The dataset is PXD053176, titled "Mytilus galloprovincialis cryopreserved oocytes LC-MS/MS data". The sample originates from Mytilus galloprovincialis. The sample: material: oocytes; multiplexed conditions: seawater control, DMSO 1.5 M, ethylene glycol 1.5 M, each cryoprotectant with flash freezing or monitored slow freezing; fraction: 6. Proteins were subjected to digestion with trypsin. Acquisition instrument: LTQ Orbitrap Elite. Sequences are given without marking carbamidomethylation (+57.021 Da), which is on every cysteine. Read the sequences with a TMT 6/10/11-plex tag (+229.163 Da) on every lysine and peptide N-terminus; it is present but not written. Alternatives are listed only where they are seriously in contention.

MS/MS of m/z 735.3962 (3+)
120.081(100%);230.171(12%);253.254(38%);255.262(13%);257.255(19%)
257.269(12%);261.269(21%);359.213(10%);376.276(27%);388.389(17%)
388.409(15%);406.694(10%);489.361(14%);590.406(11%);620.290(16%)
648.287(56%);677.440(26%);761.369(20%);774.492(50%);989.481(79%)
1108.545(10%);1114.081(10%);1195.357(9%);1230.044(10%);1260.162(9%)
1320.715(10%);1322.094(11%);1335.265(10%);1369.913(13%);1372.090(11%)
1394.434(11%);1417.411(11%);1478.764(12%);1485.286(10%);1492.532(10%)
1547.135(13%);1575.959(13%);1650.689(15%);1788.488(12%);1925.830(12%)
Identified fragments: {"376.28": "y1", "489.36": "y2", "590.41": "y3", "677.44": "y4", "774.49": "y5", "359.21": "b1", "648.29": "b3", "761.37": "b4", "989.48": "b6", "620.29": "a3", "120.08": "Imm-F", "230.17": "tag ion"}
Call: ECEIIDFFFPSTLK
Assignment confidence: 99%
Elemental formula: C98[13C]8H160N18[15N]2O28S | Calculated mass: 2203.1641 Da | Mass error: +1.2 ppm | Share of listed intensity explained: 54% | Cleavages seen: 9 of 13 | Taxon: Mytilus galloprovincialis | Precursor neutral mass: 2203.167 Da | Order not shown by the fragments: C2-E3, I5-D6